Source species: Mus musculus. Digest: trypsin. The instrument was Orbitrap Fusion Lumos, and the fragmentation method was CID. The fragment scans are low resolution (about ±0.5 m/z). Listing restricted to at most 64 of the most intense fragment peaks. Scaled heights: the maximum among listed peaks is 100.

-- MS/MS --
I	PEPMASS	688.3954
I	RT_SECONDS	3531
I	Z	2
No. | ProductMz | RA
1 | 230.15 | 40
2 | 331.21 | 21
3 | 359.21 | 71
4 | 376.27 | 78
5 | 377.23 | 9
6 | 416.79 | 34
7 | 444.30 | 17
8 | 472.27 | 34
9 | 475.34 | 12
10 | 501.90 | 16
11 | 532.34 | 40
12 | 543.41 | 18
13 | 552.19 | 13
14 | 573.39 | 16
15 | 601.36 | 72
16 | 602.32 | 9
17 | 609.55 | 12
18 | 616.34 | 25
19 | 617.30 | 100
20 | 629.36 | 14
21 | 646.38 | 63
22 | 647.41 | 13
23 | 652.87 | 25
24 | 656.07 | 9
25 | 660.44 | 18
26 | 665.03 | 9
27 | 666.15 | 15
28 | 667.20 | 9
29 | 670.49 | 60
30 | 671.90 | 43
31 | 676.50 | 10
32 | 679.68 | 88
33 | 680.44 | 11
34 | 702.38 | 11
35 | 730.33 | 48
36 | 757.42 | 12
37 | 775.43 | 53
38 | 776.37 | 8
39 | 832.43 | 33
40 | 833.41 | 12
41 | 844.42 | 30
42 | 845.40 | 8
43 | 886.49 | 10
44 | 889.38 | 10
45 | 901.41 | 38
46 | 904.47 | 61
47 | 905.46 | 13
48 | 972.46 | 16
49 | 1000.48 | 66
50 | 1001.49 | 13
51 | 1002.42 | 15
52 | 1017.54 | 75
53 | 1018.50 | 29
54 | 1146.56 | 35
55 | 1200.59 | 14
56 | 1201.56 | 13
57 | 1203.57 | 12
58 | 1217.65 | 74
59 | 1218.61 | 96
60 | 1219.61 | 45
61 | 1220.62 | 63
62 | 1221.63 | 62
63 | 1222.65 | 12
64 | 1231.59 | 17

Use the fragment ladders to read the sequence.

Precursor m/z = 688.3954, charge = 2+, neutral mass = 1374.776 Da.

From a start of water plus a proton (19.018), the y ions read from the C-terminal end:
y1 376.27: +357.25 = K(+229.16)
y2 475.34: +99.07 = V
y3 532.34: +57.00 = G
y4 646.38: +114.04 = N
y5 775.43: +129.05 = E
y6 904.47: +129.04 = E
y7 1017.54: +113.07 = L/I
Remainder from the last y ion to MH+: 358.24 = E with the terminal +229.16

The b-ion series, read from the N-terminus, with a start of 1.007 (one proton):
b1 359.21: +358.20 = E with the terminal +229.16
b2 472.27: +113.06 = L/I
b3 601.36: +129.09 = E
b4 730.33: +128.97 = E
b5 844.42: +114.09 = N
b6 901.41: +56.99 = G
b7 1000.48: +99.07 = V
From: last b ion; to: whole peptide (MH+ - H2O); difference: 357.29 = K(+229.16)

(+229.16)-EIEENGVK(+229.16) is the matched peptide, and its calculated mass is 1374.776 Da. The masses do not tell L from I, so that choice is not read from the ladders.

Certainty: 0.99
What each peak is: a1 = 331.21; b1 = 359.21; y1 = 376.27; y1 M+1 = 377.23; a2 = 444.30; b2 = 472.27; y2 = 475.34; y3 = 532.34; a3 = 573.39; b3 = 601.36; b3 M+1 = 602.32; y4-NH3 = 629.36; y4 = 646.38; y4 M+1 = 647.41; precursor-H2O 2+ = 679.68; a4 = 702.38; b4 = 730.33; y5-H2O = 757.42; y5 = 775.43; y5 M+1 = 776.37; b5 = 844.42; b5 M+1 = 845.40; y6-H2O = 886.49; b6 = 901.41; y6 = 904.47; y6 M+1 = 905.46; a7 = 972.46; b7 = 1000.48; b7 M+1 = 1001.49; y7 = 1017.54; y7 M+1 = 1018.50